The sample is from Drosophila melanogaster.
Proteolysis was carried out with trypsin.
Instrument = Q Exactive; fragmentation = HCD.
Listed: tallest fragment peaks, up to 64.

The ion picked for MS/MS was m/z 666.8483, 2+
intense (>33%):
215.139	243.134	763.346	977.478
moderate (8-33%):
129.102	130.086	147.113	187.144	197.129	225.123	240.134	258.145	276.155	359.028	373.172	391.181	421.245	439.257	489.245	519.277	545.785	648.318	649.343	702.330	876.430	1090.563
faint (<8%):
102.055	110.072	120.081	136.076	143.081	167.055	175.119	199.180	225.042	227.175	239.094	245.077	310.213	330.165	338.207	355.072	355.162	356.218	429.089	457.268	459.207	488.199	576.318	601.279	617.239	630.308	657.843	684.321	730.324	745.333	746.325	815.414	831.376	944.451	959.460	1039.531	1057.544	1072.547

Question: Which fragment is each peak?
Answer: 102.055 a1; 129.102 y1-H2O; 130.086 y1-NH3; 147.113 y1; 199.180 internal LL-CO; 215.139 a2; 225.123 b2-H2O; 227.175 internal LL; 243.134 b2; 245.077 internal DE; 258.145 y2-H2O; 276.155 y2; 330.165 internal TLD; 338.207 b3-H2O; 356.218 b3; 373.172 y3-H2O; 391.181 y3; 439.257 b4-H2O; 457.268 b4; 459.207 internal TLDE; 488.199 internal DEKD; 489.245 y8++; 519.277 y4; 545.785 y9++; 630.308 y5-H2O; 648.318 y5; 657.843 precursor-H2O++; 745.333 y6-H2O; 746.325 y6-NH3; 763.346 y6; 876.430 y7; 959.460 y8-H2O; 977.478 y8; 1039.531 b9-H2O; 1057.544 b9; 1072.547 y9-H2O; 1090.563 y9

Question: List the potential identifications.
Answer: {"ELLTLDEKDEK": "99%"}

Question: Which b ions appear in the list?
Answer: b2, b3, b4 and b9.

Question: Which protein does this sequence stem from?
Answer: Small ribosomal subunit protein uS4 (RpS9, P55935), residues 60 to 70.

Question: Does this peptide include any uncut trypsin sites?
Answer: Missed cleavage count: 1; located after K8.